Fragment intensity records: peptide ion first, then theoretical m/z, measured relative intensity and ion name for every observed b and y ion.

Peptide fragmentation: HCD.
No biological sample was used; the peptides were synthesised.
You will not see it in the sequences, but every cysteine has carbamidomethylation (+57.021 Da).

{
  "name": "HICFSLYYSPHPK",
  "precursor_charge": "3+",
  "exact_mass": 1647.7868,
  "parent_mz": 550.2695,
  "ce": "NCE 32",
  "peak_mz": [728.373,758.365,565.309,645.281,244.166,478.277,891.436,251.150,381.224,558.249,411.181,921.429,323.144,364.690,1004.520,147.113,283.158,446.222,239.642,279.628,1091.552,1084.492,1171.524],
  "intensity": [999,599,589,559,519,519,509,280,270,240,230,230,210,60,60,50,50,50,30,20,20,10,10],
  "assignment": ["y6","b6","y5","b5","y2","y4","y7","b2","y3","b4","b3","b7","b5^2","y6^2","y8","y1","y5^2","y7^2","y4^2","b4^2","y9","b8","b9"]
}

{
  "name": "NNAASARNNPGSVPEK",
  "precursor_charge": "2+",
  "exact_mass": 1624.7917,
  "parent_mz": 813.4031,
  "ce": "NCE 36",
  "peak_mz": [373.208,1253.598,147.113,229.093,913.423,1154.530,300.130,276.155,713.383,1255.639,472.277,685.338,1067.498,1326.676,371.167,577.768,799.381,534.253,1097.570,1397.713,1479.693,699.360],
  "intensity": [999,350,190,190,170,170,150,130,70,60,50,40,40,40,30,30,30,20,20,20,20,10],
  "assignment": ["y3","b13","y1","b2","b9","b12","b3","y2","y7","y12","y4","b7","b11","y13","b4","b12^2","b8","b11^2","y10","y14","b15","y14^2"]
}

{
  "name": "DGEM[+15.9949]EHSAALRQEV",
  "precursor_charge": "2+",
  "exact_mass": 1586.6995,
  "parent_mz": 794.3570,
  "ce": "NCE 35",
  "peak_mz": [873.479,1010.538,786.447,302.098,715.410,505.773,531.289,644.373,1139.580,449.134,173.056,643.812,715.235,735.818,736.844,944.341,570.294,578.176,607.267,802.267,118.086,375.187,671.296,1057.426,708.333],
  "intensity": [999,470,440,300,290,280,220,170,170,90,80,80,80,80,80,50,40,40,40,40,30,30,30,30,10],
  "assignment": ["y8","y9","y7","b3","y6","y9^2","y4","y5","y10","b4","b2","y11^2","b6","b13^2","y13^2","b9","y10^2","b5","b11^2","b7","y1","y3","b12^2","b10","y12^2"]
}